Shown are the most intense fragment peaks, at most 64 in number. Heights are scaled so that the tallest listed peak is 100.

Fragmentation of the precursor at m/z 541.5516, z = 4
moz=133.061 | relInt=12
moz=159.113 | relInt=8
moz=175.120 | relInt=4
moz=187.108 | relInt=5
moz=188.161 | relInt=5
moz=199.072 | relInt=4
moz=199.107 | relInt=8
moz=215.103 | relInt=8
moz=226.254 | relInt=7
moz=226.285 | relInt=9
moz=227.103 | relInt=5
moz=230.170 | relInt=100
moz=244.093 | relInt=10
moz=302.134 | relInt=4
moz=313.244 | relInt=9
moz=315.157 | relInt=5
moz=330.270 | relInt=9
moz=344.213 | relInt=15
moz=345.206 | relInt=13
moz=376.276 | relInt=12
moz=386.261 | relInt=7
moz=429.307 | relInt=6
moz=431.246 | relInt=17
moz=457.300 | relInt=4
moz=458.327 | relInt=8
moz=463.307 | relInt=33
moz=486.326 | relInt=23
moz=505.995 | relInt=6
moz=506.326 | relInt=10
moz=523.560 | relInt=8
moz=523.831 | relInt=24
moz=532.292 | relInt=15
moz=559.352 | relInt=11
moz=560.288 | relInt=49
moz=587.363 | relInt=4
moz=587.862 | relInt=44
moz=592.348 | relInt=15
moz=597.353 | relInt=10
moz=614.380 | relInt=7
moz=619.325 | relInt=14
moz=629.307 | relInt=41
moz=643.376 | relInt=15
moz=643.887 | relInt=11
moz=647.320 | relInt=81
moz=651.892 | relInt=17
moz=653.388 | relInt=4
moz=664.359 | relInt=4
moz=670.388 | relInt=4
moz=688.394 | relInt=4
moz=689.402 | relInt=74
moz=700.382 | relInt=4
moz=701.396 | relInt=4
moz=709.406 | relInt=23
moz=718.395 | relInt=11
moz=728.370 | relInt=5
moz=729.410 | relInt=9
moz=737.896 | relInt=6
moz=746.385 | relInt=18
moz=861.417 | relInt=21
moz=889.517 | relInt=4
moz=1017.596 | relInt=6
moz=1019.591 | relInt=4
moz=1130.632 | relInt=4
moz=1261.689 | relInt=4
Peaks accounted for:
ion	m/z
tag ion	230.170
b4	647.320
y4	689.402
b3	560.288
y7++	587.862
b4-H2O	629.307
y2	463.307
y5++	523.831
y9++	709.406
int. GAK(+229.16)	486.326
b6	861.417
b5	746.385
b2	431.246
y8++	651.892
b1	344.213
y8-NH3++	643.376
y3	592.348
a3	532.292
a4	619.325
y4++	345.206
y1	376.276
y6++	559.352
a5	718.395
int. DQ	244.093
int. SV-CO	159.113
int. PE-CO	199.107
int. VD	215.103
int. QGAK(+229.16)	614.380
b10++	737.896
b5-H2O	728.370
int. SV	187.108
int. PE	227.103
int. SVD	302.134
Sequences that fit:
#1 (+229.16)-NSESVDQGAK(+229.16)PESK(+229.16) 99%
Modifications: a TMT 6/10/11-plex tag on the N-terminus, a TMT 6/10/11-plex tag on K10 and a TMT 6/10/11-plex tag on K14
Mass error: -0.7 ppm
Cleavages seen: 13 of 13
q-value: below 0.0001
From protein: Protein FAM114A2 (FAM114A2, Q9NRY5)
Residues: 29-42
Protein's organism: Homo sapiens
Observed mass: 2162.177 Da

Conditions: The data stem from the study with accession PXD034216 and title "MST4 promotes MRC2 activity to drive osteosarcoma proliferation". The origin of the sample is Homo sapiens. The sample was digested using trypsin. The fragmentation method was HCD, and the measurements were made on Orbitrap Fusion.